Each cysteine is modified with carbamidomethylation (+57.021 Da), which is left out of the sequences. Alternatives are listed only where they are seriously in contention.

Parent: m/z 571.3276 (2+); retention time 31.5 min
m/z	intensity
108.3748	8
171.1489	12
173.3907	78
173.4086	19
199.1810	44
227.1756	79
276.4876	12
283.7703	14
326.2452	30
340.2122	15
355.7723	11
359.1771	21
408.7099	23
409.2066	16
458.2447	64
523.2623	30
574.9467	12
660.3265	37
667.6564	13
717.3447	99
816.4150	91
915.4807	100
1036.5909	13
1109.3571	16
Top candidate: LIVVGHSFGGR
Reliability: confident, 99%
Modified residues: none | Monoisotopic mass: 1140.6404 Da | Precursor error: +0.2 ppm | Explained intensity: 72% | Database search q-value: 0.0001 | Residues the ladder does not order: S7-R11
Peak annotations:
ion	m/z
a2	199.18
b2	227.18
b3	326.25
y7++	359.18
y8++	408.71
y9++	458.24
y5	523.26
y6	660.33
y7	717.34
y8	816.42
y9	915.48

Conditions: Sample from Ferrimicrobium acidiphilum DSM 19497. The sample was digested using trypsin. Recorded with HCD fragmentation (instrument: Orbitrap Fusion).